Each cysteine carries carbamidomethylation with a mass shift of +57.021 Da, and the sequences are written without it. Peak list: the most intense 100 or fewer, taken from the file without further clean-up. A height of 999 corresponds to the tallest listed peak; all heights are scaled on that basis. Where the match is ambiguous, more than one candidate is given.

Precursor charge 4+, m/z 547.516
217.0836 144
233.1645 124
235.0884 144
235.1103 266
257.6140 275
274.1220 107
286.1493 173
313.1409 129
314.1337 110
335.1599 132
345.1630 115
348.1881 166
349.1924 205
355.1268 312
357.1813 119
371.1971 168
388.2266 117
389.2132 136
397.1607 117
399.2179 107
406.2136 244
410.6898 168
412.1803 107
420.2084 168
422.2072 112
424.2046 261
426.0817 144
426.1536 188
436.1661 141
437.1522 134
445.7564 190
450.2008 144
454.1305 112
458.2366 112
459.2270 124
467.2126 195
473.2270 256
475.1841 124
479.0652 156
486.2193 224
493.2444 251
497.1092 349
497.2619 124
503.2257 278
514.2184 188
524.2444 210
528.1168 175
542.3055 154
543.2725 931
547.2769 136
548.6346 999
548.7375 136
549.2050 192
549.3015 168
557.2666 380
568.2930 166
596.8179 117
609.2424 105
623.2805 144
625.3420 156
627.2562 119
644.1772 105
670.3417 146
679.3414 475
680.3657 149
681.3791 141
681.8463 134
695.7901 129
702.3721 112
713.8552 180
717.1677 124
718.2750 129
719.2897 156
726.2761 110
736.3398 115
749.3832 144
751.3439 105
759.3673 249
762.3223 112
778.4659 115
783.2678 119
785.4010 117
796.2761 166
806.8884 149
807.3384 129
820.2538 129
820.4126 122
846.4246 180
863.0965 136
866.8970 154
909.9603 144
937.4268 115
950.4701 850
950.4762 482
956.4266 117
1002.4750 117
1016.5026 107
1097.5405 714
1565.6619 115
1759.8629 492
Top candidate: ALDEAGICFLFAQAHHGAMK (probable)
Mods: only the fixed ones
Molecular formula: C97H147N27O27S2
Share of listed intensity explained: 22%
Bond coverage: 8 of 19
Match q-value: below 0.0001
Source protein: Anthranilate phosphoribosyltransferase (trpD, B8GWP8)
Protein positions: 143-162
Residues whose order the peaks leave open: A1-G6, F9-L10, A12-H15, A18-K20
Fragment annotation: 349.1924 [y3], 371.1971 [internal-EAGI], 406.2136 [y4], 543.2725 [y5], 557.2666 [b6], 670.3417 [b7], 679.3414 [y12++], 759.3673 [y13++], 950.4701 [y9], 1097.5405 [y10]

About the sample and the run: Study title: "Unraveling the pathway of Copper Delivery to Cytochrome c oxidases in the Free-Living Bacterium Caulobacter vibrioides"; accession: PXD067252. Organism of origin: Caulobacter vibrioides NA1000. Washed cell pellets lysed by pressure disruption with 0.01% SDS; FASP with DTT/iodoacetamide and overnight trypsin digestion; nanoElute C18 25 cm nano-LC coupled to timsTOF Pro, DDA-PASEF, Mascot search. Recorded for this sample: strain: NA1000; material: whole cells. Digestion was done with trypsin. Run on timsTOF Pro.